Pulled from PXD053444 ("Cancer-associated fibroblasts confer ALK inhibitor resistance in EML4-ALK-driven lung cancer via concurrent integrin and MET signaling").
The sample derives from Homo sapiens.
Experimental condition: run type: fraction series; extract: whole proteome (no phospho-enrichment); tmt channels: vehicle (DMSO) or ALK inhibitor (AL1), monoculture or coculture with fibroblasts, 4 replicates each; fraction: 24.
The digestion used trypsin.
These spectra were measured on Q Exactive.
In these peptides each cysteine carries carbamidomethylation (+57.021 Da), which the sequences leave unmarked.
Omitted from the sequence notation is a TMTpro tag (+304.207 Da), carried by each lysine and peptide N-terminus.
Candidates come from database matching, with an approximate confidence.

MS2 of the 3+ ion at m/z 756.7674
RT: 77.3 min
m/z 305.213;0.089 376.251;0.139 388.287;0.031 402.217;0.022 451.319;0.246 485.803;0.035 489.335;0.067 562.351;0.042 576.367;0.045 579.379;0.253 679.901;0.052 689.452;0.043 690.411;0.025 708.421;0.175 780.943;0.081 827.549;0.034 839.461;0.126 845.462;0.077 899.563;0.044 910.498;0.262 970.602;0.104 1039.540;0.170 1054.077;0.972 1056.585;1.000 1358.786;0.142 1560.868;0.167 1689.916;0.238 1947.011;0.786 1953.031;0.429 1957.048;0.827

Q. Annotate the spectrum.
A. y1 = 451.32; y2 = 579.38; y3 = 708.42; y4 = 839.46; y5 = 910.50; y6 = 1039.54; b1 = 376.25; b2 = 489.34; b3 = 576.37; b4 = 689.45; b10 = 1358.79; b10²⁺ = 679.90; b12 = 1560.87; b12²⁺ = 780.94; b13 = 1689.92; b13²⁺ = 845.46; y2-NH3 = 562.35; y3-H2O = 690.41; b6-NH3 = 899.56; b7-NH3 = 970.60; b7-NH3²⁺ = 485.80; tag ion = 305.21

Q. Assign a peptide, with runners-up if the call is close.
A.
1. ALSLARALEEAMEQK (very strong, 99%)